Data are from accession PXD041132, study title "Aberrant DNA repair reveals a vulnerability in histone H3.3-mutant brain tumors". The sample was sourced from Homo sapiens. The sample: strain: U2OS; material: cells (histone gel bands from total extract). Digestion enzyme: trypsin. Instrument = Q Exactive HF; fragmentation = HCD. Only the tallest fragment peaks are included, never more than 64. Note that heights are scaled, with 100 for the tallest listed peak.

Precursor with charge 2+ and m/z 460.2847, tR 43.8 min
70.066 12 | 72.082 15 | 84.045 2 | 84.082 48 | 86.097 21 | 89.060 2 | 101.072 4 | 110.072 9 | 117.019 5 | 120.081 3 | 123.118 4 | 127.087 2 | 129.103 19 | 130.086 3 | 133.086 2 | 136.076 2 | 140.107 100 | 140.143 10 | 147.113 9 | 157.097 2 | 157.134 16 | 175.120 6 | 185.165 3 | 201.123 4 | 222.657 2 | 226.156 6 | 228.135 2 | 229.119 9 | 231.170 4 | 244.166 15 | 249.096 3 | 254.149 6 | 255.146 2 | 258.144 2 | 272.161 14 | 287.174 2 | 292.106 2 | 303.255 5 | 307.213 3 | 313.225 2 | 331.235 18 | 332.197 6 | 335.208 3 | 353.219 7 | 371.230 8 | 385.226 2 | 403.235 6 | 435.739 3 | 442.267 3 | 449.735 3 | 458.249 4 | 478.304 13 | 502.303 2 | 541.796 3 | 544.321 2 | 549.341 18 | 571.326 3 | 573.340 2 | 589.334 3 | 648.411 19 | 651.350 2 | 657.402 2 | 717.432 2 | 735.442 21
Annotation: immonium K-NH3 (84.082) | y_6 (735.442) | y_5 (648.411) | y_1-H2O (129.103) | y_4 (549.341) | y_2 (331.235) | a_1 (157.134) | a_2 (244.166) | immonium V (72.082) | b_2 (272.161) | y_3 (478.304) | y_1 (147.113) | b_3 (371.230) | b_3-H2O (353.219) | AFK[Propionyl] internal (403.235) | b_2-H2O (254.149) | y_1-NH3 (130.086) | b_4 (442.267) | immonium F (120.081) | b_5-H2O (571.326) | b_5 (589.334) | y_6-H2O (717.432) | y_2-H2O (313.225) | SVA internal (258.144) | VAFK[Propionyl] internal (502.303)
Sequences that fit: {"K[Propionyl]SVAFK[Propionyl]K": "moderate, 80%", "[Propionyl]-KSVAFK[Propionyl]K": "very low, 10%"}
The site of the modification is ambiguous.
Precursor neutral mass: 918.555 Da